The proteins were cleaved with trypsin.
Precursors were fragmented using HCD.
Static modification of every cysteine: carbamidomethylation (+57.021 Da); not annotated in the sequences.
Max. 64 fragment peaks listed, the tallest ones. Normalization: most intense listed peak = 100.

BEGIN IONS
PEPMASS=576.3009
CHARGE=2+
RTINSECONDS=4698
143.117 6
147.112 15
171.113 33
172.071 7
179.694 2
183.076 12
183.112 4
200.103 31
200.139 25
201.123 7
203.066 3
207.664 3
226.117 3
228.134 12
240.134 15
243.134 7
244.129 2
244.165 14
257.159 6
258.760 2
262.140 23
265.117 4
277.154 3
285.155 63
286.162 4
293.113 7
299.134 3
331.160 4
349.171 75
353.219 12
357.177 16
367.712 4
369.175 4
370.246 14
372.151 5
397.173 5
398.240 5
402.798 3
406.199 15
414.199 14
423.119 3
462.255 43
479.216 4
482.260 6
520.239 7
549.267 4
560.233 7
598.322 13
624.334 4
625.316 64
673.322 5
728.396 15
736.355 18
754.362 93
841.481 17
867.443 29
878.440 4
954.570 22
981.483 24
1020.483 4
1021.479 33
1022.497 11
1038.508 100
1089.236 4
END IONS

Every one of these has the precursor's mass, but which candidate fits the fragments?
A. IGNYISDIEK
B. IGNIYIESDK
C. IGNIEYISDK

Answer: C
The number of matched b and y ions is 6 for A, 10 for B and 12 for C.

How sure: confident, 99%
Peak identities: 143.117 = a2 | 147.112 = y1 | 171.113 = b2 | 172.071 = GN internal | 183.112 = IS-H2O internal | 200.139 = NI-CO internal | 201.123 = IS internal | 203.066 = SD internal | 228.134 = NI internal | 243.134 = IE internal | 244.129 = y2-H2O | 257.159 = a3 | 262.140 = y2 | 265.117 = EY-CO internal | 277.154 = YI internal | 285.155 = b3 | 293.113 = EY internal | 331.160 = y3-H2O | 349.171 = y3 | 357.177 = NIE internal | 369.175 = y6-NH3++ | 370.246 = a4 | 398.240 = b4 | 406.199 = IEY internal | 414.199 = GNIE internal | 462.255 = y4 | 479.216 = YISD internal | 520.239 = NIEY internal | 625.316 = y5 | 673.322 = b6-NH3 | 736.355 = y6-H2O | 754.362 = y6 | 867.443 = y7 | 981.483 = y8 | 1021.479 = y9-NH3 | 1038.508 = y9